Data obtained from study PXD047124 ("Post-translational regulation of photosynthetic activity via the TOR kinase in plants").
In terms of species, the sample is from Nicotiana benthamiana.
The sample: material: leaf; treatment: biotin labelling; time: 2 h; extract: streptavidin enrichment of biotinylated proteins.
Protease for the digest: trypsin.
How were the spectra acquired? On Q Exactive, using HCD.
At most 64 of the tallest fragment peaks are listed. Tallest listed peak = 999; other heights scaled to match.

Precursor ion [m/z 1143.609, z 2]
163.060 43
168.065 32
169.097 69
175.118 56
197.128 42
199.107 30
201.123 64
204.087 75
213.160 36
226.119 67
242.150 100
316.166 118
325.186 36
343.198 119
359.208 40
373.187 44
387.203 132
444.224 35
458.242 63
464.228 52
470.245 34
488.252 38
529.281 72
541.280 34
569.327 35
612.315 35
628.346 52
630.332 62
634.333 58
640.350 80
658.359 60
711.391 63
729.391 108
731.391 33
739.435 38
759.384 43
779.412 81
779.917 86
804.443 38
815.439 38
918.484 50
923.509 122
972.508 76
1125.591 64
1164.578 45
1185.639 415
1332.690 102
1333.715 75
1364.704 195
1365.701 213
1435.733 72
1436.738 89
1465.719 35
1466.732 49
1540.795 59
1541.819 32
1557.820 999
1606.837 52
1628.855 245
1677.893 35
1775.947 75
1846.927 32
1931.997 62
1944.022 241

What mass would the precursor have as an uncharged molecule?
Subtract 1.00728 from the m/z and multiply the result by 2: 2285.203 Da.

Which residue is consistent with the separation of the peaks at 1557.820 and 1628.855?
A difference of 71.035 is observed; it matches alanine (A), residue mass 71.037.

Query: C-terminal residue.
R (arginine).

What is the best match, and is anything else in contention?
AAVTPAFAPQFPGLNGLGISMAR
Confidence: near certain, 99%

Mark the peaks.
169.097 PA internal, 175.118 y1, 199.107 TP internal, 201.123 VT internal, 226.119 PQ internal, 242.150 b3, 316.166 PAF internal, 325.186 b4-H2O, 343.198 b4, 373.187 PQF internal, 387.203 PAFA internal, 444.224 FAPQ internal, 464.228 y4, 612.315 PAFAPQ internal, 634.333 y6, 640.350 b7-H2O, 658.359 b7, 711.391 b8-H2O, 729.391 b8, 779.412 y15^2+, 779.917 y15^2+ isotope, 804.443 y8, 918.484 y9, 972.508 y19^2+, 1185.639 y12, 1332.690 y13, 1540.795 y15-NH3, 1557.820 y15, 1628.855 y16, 1775.947 y17, 1944.022 y19

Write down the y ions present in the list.
y1, y4, y6, y8, y9, y12, y13, y15, y16, y17 and y19.

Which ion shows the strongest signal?
At m/z 1557.820: y15, corresponding to the last 15 residues (PQFPGLNGLGISMAR), charge 1+.